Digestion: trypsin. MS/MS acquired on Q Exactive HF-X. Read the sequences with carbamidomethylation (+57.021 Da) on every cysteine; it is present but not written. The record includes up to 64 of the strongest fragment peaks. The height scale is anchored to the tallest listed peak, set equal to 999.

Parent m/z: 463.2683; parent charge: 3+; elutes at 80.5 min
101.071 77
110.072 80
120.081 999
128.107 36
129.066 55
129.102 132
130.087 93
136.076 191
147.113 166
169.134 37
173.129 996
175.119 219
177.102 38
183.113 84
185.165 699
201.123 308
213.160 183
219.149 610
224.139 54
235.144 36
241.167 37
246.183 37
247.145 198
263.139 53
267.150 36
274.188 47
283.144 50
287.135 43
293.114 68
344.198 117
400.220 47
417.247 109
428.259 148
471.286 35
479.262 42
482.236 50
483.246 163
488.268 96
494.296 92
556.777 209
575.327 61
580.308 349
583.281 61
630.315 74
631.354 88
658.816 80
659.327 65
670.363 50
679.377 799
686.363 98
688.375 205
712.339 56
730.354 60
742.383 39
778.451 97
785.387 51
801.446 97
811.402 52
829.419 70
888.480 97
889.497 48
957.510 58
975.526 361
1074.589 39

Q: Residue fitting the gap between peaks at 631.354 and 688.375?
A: Gap: 57.021 | Match: glycine (G) | Residue mass: 57.021

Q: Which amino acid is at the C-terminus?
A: It is lysine (K).

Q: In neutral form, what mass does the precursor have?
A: In daltons, 1386.783, from (m/z − 1.00728) × 3.

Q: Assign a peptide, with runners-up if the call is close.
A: IVTVSSLGHTFVK
Confidence: 0.99

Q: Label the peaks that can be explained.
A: imm(F) at 120.081, a2 at 185.165, y9 at 975.526, y6 at 688.375, b2 at 213.160, y1 at 147.113, y1-H2O at 129.102, y8 at 888.480, y7 at 801.446, y9++ at 488.268, y1-NH3 at 130.087, y4 at 494.296, y5 at 631.354, imm(H) at 110.072, y9-H2O at 957.510, y6-H2O at 670.363, y9-H2O++ at 479.262, y10 at 1074.589, y2 at 246.183

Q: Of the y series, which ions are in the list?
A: y1, y2, y4, y5, y6, y7, y8, y9 and y10.